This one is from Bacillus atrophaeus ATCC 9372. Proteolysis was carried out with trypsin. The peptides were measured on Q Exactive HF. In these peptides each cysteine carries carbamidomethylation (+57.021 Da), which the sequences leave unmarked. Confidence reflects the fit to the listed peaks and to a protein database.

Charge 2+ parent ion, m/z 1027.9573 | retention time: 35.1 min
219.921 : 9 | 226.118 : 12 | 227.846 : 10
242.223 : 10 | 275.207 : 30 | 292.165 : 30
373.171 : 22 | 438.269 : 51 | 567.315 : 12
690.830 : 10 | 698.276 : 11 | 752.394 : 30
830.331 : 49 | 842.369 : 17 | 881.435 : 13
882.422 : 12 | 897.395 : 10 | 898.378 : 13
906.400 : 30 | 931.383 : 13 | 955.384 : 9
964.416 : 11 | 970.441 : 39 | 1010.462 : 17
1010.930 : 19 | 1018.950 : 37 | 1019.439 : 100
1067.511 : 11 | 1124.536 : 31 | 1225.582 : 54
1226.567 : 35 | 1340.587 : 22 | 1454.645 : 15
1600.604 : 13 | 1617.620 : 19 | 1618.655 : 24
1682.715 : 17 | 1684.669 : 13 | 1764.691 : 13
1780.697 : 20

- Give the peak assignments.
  {"275.207": "y2", "438.269": "y3", "567.315": "y4", "752.394": "y6", "881.435": "y7", "1067.511": "y8", "1124.536": "y9", "1225.582": "y10", "1454.645": "y12", "1682.715": "y15", "906.400": "y16++", "970.441": "y17++", "373.171": "b3", "830.331": "b8", "931.383": "b9", "1617.620": "b15", "1780.697": "b16", "897.395": "y16-H2O++", "226.118": "b2-H2O", "698.276": "b7-NH3", "1600.604": "b15-NH3", "1018.950": "precursor-H2O++", "1019.439": "precursor-NH3++", "292.165": "int. YK"}

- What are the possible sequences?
  DKEGGNNDTGWENAEYKK (prob. 0.99)

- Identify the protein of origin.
  Oligopeptide ABC transporter (Binding lipoprotein) (BATR1942_03350, A0ABM5LUU7), residues 462 to 479.

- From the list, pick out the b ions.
  b3, b8, b9, b15 and b16.

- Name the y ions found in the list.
  y2, y3, y4, y6, y7, y8, y9, y10, y12, y15, y16 and y17.